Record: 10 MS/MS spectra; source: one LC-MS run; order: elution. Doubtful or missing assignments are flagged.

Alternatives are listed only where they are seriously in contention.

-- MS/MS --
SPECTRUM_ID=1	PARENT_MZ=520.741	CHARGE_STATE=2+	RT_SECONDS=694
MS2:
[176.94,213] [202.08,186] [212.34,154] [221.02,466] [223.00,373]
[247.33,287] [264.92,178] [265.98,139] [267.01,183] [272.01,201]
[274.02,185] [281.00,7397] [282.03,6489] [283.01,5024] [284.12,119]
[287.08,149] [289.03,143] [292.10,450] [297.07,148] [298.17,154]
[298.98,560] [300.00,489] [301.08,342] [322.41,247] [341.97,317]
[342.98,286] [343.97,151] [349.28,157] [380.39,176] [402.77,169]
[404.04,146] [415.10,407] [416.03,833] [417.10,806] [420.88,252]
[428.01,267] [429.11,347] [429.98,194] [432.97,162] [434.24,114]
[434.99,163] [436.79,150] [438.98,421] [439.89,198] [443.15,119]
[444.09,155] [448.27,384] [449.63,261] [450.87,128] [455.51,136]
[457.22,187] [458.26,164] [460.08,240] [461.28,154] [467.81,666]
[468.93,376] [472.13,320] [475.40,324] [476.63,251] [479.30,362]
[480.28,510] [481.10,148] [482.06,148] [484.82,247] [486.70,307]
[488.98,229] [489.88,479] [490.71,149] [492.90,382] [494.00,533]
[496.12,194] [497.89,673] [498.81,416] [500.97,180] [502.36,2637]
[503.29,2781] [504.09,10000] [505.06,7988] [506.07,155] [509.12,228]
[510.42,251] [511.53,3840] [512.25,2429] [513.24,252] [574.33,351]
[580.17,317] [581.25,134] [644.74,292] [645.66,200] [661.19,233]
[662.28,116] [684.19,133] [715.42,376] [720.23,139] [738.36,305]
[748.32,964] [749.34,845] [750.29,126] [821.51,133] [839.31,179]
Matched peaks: none
Sequence: unknown
Measured neutral mass: 1039.467 Da

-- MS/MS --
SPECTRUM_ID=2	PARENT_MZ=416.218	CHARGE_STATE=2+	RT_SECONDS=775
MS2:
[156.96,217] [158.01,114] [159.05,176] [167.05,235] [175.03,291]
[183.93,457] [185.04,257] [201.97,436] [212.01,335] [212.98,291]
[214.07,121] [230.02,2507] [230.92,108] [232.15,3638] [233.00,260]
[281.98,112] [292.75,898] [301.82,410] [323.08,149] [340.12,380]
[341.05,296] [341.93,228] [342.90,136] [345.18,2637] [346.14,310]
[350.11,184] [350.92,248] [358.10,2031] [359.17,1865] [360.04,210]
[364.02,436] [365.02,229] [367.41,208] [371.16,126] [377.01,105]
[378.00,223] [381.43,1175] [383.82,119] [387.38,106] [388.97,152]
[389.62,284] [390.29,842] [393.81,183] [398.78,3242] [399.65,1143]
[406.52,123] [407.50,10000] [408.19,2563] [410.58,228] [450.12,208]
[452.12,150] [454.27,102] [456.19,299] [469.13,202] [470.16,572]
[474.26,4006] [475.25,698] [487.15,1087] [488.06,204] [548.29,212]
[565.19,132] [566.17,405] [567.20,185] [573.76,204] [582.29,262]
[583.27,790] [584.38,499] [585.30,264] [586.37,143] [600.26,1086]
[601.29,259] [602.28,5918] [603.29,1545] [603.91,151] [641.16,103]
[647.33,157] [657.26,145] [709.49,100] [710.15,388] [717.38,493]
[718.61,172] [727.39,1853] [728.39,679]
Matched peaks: none
Sequence: unassigned
Measured neutral mass: 830.421 Da

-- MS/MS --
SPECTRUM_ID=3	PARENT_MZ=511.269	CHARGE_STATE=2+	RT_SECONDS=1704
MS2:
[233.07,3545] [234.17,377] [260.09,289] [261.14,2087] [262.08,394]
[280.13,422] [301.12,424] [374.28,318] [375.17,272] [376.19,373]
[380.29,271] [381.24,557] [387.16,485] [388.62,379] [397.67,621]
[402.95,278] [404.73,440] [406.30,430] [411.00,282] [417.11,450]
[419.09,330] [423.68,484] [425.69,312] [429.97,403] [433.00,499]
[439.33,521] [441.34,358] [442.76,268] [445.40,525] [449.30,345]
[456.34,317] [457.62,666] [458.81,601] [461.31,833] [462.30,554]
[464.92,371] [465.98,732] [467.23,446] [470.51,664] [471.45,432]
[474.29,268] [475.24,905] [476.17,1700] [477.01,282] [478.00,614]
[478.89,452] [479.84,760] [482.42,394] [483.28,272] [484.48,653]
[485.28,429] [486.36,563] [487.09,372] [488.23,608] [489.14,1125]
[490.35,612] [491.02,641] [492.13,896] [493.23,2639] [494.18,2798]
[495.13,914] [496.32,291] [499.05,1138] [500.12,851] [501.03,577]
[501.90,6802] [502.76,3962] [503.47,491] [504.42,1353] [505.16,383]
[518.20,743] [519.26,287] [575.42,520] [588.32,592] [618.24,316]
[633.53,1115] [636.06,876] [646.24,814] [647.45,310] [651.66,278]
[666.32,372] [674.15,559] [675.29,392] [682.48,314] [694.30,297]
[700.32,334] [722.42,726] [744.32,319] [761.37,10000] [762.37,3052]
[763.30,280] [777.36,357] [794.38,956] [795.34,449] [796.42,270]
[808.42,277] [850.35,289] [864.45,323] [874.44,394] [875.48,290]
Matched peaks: a2 233.07 | b2 261.14 | y3 374.28 | b3 376.19 | y4 461.31 | precursor-H2O 2+ 501.90 | y6 646.24 | y7 761.37 | y8 874.44
Sequence: FIDQGSNLK, secure
PTMs: none
Measured neutral mass: 1020.523 Da

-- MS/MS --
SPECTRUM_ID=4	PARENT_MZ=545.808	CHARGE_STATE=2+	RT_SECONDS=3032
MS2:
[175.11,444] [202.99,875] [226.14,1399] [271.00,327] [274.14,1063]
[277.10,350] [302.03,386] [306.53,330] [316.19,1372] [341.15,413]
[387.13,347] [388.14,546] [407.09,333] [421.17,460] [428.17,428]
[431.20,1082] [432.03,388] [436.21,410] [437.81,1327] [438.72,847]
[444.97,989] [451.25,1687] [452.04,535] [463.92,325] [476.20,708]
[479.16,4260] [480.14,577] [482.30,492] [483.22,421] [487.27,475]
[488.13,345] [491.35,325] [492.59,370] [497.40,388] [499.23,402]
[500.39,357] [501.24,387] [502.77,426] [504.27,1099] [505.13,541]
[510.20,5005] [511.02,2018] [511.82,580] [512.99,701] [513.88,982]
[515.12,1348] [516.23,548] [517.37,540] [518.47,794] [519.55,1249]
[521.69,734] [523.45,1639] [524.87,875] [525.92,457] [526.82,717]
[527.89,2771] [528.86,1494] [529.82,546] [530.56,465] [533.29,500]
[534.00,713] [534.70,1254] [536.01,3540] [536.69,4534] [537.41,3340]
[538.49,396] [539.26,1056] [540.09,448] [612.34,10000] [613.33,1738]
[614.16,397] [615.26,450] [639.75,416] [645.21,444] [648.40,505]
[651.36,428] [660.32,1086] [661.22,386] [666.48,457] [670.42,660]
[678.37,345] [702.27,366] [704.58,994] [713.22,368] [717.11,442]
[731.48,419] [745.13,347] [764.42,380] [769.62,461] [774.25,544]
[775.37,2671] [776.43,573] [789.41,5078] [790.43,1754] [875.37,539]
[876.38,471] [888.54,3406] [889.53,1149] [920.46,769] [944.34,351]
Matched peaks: b2 202.99 | y2 274.14 | b3 316.19 | y3 387.13 | y8 2+ 444.97 | a4 451.25 | b4 479.16 | b4 iso1 480.14 | y9 2+ 510.20 | precursor-H2O 2+ 536.69 | y6 612.34 | y6 iso1 613.33 | b6-H2O 615.26 | y7 775.37 | y7 iso1 776.43 | y8 888.54 | y8 iso1 889.53
Sequence: AMLYPGAIVR, probable
PTMs: none
Measured neutral mass: 1089.601 Da

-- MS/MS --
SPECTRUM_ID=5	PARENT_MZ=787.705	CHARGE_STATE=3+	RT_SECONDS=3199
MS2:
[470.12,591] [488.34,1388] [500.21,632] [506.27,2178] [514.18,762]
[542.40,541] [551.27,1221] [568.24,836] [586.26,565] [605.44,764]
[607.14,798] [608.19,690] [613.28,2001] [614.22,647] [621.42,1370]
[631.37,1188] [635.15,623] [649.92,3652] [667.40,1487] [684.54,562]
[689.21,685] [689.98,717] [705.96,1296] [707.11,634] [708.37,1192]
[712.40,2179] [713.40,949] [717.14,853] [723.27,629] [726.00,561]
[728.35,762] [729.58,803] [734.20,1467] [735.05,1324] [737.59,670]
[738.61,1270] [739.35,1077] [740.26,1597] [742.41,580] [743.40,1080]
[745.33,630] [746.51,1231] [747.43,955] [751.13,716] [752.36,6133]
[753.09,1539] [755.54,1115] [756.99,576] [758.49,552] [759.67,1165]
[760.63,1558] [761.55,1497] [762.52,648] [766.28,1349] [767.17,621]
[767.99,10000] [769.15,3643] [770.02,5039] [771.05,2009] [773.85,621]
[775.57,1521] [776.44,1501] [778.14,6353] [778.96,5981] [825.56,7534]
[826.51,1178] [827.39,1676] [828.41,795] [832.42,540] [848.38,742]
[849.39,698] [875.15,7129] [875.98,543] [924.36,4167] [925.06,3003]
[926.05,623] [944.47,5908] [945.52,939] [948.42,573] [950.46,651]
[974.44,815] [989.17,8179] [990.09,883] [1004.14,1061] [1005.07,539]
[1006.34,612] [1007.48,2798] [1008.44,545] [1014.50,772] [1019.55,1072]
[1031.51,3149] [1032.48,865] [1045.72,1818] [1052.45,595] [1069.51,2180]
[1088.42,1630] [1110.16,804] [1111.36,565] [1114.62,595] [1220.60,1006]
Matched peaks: none
Sequence: no confident match
Measured neutral mass: 2360.093 Da

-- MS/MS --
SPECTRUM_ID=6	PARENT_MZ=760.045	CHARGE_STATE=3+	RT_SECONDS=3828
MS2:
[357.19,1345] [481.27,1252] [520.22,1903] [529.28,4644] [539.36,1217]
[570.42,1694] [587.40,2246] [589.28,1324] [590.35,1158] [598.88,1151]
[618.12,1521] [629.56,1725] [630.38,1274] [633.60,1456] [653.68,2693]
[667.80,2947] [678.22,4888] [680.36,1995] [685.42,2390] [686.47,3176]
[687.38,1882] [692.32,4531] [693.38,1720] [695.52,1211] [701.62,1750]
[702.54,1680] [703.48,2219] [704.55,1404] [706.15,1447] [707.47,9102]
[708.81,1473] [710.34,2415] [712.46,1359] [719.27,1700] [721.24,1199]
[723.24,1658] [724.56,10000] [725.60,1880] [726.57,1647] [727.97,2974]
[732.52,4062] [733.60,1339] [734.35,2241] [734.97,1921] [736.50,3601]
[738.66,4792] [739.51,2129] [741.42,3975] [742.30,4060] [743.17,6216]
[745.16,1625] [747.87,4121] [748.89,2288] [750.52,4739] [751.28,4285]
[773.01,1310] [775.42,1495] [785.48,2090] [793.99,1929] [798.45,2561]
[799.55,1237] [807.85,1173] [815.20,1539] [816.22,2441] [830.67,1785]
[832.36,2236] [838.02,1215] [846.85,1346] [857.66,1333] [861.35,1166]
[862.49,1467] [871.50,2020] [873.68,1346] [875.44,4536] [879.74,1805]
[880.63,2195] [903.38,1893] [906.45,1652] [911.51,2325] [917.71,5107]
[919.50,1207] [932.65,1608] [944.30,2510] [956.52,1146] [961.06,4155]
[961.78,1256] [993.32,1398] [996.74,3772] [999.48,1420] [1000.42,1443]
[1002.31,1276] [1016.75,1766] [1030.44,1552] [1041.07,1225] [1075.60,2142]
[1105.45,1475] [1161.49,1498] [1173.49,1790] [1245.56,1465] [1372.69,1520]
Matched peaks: y3-H2O 357.19 | y5 529.28 | b6 587.40 | y13 2+ 667.80 | y6 692.32 | y6 iso1 693.38 | y14 2+ 732.52 | b16 2+ 793.99 | b17 2+ 875.44 | y8 906.45 | b9 944.30 | b14 1372.69
Sequence: VEASSIDLEAGNGETLYPGISR, probable
PTMs: none
Measured neutral mass: 2277.113 Da

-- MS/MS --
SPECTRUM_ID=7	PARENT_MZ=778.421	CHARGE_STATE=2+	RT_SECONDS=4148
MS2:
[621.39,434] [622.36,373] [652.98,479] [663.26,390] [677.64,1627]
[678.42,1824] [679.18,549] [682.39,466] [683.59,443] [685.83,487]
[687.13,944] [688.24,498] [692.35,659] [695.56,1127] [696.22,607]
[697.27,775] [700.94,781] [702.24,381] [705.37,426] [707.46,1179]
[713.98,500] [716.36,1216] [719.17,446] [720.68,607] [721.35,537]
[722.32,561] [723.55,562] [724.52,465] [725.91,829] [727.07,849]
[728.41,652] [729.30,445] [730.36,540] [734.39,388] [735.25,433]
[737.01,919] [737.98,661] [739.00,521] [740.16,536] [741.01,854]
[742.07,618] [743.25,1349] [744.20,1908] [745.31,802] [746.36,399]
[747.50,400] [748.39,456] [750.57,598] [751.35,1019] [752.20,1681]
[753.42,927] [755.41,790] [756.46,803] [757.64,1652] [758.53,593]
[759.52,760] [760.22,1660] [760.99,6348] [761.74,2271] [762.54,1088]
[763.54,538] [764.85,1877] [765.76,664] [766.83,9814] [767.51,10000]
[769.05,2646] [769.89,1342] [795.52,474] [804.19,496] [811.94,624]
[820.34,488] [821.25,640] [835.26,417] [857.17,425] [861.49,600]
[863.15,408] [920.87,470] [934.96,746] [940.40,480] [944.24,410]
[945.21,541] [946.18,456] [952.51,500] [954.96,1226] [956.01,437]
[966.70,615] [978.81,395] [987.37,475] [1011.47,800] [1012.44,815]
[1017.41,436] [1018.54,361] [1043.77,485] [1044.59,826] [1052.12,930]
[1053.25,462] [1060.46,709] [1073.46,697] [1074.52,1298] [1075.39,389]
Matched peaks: none
Sequence: no confident match
Measured neutral mass: 1554.827 Da

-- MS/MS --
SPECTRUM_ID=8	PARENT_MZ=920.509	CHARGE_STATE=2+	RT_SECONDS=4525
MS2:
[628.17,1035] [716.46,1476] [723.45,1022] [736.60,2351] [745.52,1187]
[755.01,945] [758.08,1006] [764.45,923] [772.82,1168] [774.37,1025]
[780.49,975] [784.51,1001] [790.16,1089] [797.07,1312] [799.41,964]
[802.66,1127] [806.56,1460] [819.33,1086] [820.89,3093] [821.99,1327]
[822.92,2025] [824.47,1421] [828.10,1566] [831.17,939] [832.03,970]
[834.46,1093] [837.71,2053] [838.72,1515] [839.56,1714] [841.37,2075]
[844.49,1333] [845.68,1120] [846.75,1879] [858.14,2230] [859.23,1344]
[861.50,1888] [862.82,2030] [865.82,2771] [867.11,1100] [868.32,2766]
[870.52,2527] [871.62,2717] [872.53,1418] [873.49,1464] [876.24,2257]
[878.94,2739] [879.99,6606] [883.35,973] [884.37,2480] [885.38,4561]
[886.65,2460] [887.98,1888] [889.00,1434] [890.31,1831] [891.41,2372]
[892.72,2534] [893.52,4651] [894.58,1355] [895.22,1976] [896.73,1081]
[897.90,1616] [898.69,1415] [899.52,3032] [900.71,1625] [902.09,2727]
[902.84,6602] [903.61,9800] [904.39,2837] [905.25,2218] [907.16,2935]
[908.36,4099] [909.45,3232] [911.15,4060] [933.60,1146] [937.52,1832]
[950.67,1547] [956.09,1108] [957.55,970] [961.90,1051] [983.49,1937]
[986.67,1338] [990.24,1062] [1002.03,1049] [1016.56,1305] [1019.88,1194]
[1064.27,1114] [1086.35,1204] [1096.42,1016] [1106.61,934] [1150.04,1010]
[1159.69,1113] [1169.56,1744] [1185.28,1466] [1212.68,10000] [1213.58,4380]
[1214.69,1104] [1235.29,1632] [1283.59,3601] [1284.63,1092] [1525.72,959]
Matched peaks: b5 628.17 | y6 806.56 | b7 824.47 | y7 903.61 | precursor-H2O 2+ 911.15 | b8 937.52 | y8 or b9-H2O 1016.56 | y10 1212.68 | y10 iso1 1213.58 | y11 1283.59 | y11 iso1 1284.63 | y13 1525.72
Sequence: WQEIAPVLPQNLYLR, uncertain
Measured neutral mass: 1839.003 Da

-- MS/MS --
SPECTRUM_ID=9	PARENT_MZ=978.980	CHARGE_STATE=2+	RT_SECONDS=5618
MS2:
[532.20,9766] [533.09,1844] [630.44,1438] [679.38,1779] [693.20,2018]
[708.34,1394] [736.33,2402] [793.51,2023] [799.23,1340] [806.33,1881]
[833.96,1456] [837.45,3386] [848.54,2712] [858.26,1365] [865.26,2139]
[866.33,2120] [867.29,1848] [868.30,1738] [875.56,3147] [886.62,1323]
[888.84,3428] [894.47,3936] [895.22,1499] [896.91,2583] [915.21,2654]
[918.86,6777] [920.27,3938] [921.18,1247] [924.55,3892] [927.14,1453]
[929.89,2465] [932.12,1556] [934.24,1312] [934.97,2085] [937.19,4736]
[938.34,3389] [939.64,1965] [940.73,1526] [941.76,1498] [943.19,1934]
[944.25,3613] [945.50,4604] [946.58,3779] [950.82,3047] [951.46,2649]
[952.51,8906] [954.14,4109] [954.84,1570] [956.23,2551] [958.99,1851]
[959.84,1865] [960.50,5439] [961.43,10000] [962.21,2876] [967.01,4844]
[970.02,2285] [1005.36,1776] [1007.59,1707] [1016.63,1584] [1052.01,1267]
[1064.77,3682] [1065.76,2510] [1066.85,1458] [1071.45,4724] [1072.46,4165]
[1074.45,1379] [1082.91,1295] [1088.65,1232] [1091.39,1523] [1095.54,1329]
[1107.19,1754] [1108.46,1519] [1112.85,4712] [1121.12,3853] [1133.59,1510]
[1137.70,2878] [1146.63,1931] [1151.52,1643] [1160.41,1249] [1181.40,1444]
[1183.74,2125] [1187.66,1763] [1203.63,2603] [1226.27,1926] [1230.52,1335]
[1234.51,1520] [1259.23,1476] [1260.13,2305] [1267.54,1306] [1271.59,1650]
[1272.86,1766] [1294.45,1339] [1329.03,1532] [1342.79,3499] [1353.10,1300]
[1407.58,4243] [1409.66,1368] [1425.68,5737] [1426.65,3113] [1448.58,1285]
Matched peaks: y4 532.20 | y4 iso1 533.09 | y5 679.38 | y6 736.33 | b9 886.62 | y8 924.55 | precursor-H2O 2+ 970.02 | y9 1071.45 | b12-H2O 1203.63 | y11 1271.59 | y12 1342.79 | b14 1425.68 | b14 iso1 1426.65
Sequence: ASDLDIASIFGMGFPPYR, probable
PTMs: none
Measured neutral mass: 1955.945 Da

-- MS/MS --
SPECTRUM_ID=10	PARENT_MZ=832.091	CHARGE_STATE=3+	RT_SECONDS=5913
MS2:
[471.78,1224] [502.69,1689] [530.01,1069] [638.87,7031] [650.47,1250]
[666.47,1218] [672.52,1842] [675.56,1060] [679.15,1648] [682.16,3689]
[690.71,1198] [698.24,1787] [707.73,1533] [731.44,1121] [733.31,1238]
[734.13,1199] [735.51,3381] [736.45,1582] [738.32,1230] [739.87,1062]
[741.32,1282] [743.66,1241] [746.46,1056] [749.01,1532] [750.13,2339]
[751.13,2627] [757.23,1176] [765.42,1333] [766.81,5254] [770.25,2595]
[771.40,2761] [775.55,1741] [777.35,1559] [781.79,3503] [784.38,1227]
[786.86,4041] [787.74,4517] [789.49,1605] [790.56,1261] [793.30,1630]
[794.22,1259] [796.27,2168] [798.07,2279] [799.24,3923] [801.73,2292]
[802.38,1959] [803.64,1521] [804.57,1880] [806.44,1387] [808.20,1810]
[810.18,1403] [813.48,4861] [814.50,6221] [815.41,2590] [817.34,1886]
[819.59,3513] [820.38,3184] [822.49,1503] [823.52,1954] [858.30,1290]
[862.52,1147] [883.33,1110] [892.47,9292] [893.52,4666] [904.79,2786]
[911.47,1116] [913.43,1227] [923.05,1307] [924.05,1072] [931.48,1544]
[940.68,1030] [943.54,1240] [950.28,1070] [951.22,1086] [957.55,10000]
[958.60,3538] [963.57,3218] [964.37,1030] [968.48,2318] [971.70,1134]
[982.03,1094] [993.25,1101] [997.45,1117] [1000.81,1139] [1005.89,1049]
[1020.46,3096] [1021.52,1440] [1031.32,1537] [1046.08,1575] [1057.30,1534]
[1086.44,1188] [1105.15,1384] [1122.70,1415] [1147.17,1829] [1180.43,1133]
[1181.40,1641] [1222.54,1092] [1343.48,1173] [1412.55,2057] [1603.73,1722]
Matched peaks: b13 2+ 672.52 | y6 682.16 | b15 2+ 766.81 | y8 892.47 | y8 iso1 893.52 | y9 963.57 | y9 iso1 964.37 | b10-H2O or y19 2+ 997.45 | y10 1020.46 | y10 iso1 1021.52 | b11 1086.44
Sequence: TMVVATLAEVAQEMGAPISAYVDK, favoured
Measured neutral mass: 2493.251 Da

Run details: The protease here was trypsin. Fragmentation method: CID. MS2 resolution: low (0.5 m/z tolerance).